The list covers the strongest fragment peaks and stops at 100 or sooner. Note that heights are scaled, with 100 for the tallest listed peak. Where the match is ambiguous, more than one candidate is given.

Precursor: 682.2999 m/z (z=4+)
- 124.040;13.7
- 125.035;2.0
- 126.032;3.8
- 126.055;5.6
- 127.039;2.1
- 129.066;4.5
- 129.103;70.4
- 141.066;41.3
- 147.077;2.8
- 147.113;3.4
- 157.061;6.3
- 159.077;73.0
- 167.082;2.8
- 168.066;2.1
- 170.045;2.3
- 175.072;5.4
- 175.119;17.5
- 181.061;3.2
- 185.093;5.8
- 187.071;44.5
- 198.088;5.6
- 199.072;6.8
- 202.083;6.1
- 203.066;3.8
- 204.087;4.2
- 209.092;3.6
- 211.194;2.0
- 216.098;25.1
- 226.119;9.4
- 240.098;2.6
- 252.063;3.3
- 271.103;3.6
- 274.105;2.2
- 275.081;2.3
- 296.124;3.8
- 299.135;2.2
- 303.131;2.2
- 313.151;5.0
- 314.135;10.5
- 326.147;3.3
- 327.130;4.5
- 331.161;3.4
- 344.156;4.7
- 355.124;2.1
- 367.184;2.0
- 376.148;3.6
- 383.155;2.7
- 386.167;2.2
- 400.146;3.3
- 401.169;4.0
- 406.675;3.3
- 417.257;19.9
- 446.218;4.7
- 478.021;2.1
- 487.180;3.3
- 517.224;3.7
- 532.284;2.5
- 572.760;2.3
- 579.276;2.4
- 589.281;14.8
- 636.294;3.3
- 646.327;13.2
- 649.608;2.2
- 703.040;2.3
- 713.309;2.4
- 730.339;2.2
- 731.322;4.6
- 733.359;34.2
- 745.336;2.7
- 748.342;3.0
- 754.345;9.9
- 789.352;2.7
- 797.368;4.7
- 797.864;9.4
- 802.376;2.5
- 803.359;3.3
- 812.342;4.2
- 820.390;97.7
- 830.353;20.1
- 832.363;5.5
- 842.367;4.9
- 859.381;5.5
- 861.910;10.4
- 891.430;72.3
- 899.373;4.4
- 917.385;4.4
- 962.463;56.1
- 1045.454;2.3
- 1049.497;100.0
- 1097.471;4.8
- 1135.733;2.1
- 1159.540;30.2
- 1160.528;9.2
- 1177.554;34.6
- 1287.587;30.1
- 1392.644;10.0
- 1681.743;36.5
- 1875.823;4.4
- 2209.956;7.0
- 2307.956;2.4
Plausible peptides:
* GESDKPSESQSSN(deam)SQQSAASSNDNKR (confidence 85%)
* GESDKPSESQSSNSQ(deam)QSAASSNDNKR (confidence 5%)
* GESDKPSESQSSNSQQSAASSNDNKR selected as M+1 (confidence 5%)
PTMs: deamidation on N13; Monoisotopic mass: 2725.1659 Da; Share of listed intensity explained: 73%; Organism: Exaiptasia diaphana; Neutral mass: 2725.170 Da; Residues the ladder does not order: G1-E2, D4-K5, P6-E8, S14-Q15, N24-K25
Fragment ions for the leading candidate: 175.119 (y1 +R); 417.257 (y3 +NK); 532.284 (y4 +D); 646.327 (y5 +N); 733.359 (y6 +S); 367.184 (y6(2+)); 820.390 (y7 +S); 891.430 (y8 +A); 446.218 (y8(2+)); 962.463 (y9 +A); 1049.497 (y10 +S); 1177.554 (y11 +Q); 589.281 (y11(2+)); 1392.644 (y13 +SQ); 754.345 (y14(2+) +N(deam)); 797.864 (y15(2+) +S); 1681.743 (y16 +S); 2209.956 (y21); 187.071 (b2 +GE); 274.105 (b3 +S); 517.224 (b5 +DK); 830.353 (b8 +PSE); 917.385 (b9 +S); 1045.454 (b10 +Q); 802.376 (y7-H2O); 803.359 (y7-NH3); 1159.540 (y11-H2O); 1160.528 (y11-NH3); 745.336 (y14-H2O(2+)); 789.352 (y15-NH3(2+)); 832.363 (y16-H2O(2+)); 812.342 (b8-H2O); 406.675 (b8-H2O(2+)); 899.373 (b9-H2O); 159.077 (a2); 147.077 (SS-CO internal); 157.061 (SS-H2O internal); 167.082 (PS-H2O internal); 175.072 (SS internal); 185.093 (PS internal); 198.088 (SQ-H2O internal); 202.083 (SN internal); 203.066 (SD internal); 216.098 (SQ internal); 296.124 (PSE-H2O internal); 303.131 (SQS internal); 313.151 (SDK-H2O internal); 314.135 (PSE internal); 326.147 (SQQ-H2O internal); 331.161 (SDK internal); 344.156 (SQQ internal); 401.169 (PSES internal)

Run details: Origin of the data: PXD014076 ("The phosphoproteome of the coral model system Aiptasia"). Organism(s): Exaiptasia diaphana. Sample conditions: material: whole anemones; extract: TiO2 phosphopeptide enrichment after high pH fractionation. Protease: trypsin. Where isotope peaks gave a fragment's charge, it was converted to its singly charged m/z.